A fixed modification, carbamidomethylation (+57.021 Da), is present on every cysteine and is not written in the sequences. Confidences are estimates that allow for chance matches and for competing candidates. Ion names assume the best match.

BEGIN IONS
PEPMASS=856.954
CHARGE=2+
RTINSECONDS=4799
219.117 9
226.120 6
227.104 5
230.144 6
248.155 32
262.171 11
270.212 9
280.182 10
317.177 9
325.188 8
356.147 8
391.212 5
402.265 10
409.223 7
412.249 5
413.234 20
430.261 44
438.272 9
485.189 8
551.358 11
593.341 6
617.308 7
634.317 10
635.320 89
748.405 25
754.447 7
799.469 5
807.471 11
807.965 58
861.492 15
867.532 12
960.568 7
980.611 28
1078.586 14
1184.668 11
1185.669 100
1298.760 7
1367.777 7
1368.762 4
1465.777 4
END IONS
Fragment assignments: 280.182 = y2; 409.223 = y3; 635.320 = y5; 748.405 = y6; 861.492 = y7; 960.568 = y8; 1185.669 = y10; 593.341 = y10^2+; 1298.760 = y11; 248.155 = b2; 1078.586 = b9; 262.171 = y2-18; 391.212 = y3-18; 617.308 = y5-18; 1367.777 = y12-98; 230.144 = b2-18; 317.177 = b3-98; 430.261 = b4-98; 754.447 = b7-98; 867.532 = b8-98; 980.611 = b9-98; 807.965 = precursor-98^2+; 226.120 = int PQ; 227.104 = int PE; 325.188 = int PQV; 356.147 = int PEE; 438.272 = int IPQV; 485.189 = int PEEE; 551.358 = int PQVLL
Assignment: K[Label:2H(4)]DS[Phospho]IPQVLLPEEEK[Label:2H(4)]
Est. probability: 0.99
Not ruled out: none
Modified residues: a SILAC label on K1, phosphorylation on S3 and a SILAC label on K14 | Molecular formula: C72H114[2H]8N17O28P | Calculated mass: 1711.8885 Da | Matched intensity: 85% | Cleavages seen: 9 of 13 | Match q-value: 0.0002 | From protein: Rho guanine nucleotide exchange factor 6 (ARHGEF6, Q15052) | Residues: 682-695 | Protein's organism: Homo sapiens | Measured neutral mass: 1711.893 Da

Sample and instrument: Organism of origin: Homo sapiens. Conditions of this sample: strain: Jurkat (CD22BBz CAR clone) co-incubated with NALM6; material: cells; time: 15 min co-incubation; extract: phosphopeptides (TiO2 and Fe-NTA enrichment); fraction: high pH fraction 11. The digest was prepared with trypsin. The spectra come from Q Exactive HF-X, and fragmentation was by HCD.